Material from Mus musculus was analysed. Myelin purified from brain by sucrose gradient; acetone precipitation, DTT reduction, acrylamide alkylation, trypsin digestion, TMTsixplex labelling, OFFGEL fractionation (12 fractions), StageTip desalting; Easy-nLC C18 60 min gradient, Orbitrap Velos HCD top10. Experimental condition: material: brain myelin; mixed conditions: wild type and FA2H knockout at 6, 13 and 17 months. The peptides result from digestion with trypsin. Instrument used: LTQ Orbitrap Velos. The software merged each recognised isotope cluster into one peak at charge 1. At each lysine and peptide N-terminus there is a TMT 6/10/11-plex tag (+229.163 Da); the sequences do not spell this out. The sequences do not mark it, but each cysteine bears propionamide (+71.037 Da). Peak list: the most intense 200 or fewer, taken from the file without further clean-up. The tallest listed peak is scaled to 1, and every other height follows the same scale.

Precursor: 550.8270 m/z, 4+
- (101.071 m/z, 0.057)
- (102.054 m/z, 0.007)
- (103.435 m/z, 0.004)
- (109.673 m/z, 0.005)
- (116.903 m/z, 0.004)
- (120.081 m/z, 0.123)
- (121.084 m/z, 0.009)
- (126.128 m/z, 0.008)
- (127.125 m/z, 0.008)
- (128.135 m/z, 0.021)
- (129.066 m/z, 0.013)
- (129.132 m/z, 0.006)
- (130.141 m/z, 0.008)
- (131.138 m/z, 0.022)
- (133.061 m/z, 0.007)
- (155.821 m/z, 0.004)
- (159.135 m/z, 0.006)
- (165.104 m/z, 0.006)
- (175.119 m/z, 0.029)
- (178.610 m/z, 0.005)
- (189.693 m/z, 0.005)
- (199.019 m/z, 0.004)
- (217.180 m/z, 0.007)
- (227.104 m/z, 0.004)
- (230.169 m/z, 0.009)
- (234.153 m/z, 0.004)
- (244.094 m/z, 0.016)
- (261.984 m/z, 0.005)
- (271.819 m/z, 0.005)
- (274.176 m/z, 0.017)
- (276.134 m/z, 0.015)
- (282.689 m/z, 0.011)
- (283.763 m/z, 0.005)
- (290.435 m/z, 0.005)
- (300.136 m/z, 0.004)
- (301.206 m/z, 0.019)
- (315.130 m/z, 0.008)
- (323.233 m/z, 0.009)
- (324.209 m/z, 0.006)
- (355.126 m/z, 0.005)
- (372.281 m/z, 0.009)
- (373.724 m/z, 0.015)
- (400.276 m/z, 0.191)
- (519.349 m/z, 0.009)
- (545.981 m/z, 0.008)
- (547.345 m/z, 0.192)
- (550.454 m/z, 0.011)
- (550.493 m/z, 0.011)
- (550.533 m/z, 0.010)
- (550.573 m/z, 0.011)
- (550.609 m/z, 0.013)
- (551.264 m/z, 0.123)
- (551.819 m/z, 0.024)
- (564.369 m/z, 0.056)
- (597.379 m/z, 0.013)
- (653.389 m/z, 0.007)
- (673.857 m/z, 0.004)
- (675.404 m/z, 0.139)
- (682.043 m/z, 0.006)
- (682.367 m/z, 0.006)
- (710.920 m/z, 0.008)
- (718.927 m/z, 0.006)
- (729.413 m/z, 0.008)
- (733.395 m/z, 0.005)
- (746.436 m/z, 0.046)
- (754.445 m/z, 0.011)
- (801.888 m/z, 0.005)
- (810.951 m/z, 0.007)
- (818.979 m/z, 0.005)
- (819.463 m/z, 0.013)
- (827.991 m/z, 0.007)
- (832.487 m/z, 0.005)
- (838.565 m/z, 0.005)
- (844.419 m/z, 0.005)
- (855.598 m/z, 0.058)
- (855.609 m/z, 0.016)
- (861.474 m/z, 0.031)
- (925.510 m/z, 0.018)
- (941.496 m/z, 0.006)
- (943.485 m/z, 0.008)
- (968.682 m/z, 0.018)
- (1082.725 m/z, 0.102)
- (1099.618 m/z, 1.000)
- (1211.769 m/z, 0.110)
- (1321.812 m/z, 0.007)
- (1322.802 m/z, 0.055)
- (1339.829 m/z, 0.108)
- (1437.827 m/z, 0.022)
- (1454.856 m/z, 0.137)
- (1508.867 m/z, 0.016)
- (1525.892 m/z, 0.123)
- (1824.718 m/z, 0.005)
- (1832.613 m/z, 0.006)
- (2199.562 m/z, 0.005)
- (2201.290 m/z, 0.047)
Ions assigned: y1 at 175.119, y3(2+) at 323.233, y5 at 855.598, y6 at 968.682, y7 at 1082.725, y8 at 1211.769, y9 at 1339.829, y10 at 1454.856, y11 at 1525.892, b1 at 301.206, b2 at 400.276, b3 at 547.345, b4 at 675.404, b5 at 746.436, b6 at 861.474, y5-NH3 at 838.565, y8-H2O(2+) at 597.379, y9-H2O at 1321.812, y9-NH3 at 1322.802, y10-NH3 at 1437.827, y10-H2O(2+) at 718.927, y11-NH3 at 1508.867, y11-H2O(2+) at 754.445, b5-NH3 at 729.413, a2 at 372.281, a3 at 519.349, int. N[Deamidated]Q at 244.094, int. FQ at 276.134, int. QAN[Deamidated] at 315.130, imm(Q) at 101.071, imm(E) at 102.054, imm(F) at 120.081, cleaved tag at 230.169, tag reporter at 126.128, tag reporter at 127.125, tag reporter at 128.135, tag reporter at 129.132, tag reporter at 130.141, tag reporter at 131.138, imm(F) 13C at 121.084
Top hit: AVFQAN[Deamidated]QENLPILKR
Confidence: near certain
Alternative assignments: none in contention
Molecular formula: C94[13C]8H168N24[15N]2O27 | Precursor mass error: +0.3 ppm | Intensity explained: 53% | Protein match: Sodium/potassium-transporting ATPase subunit alpha-1 (Atp1a1, Q8VDN2) | Position in protein: 431-445 | Residues whose order the peaks leave open: P11-I12, L13-K14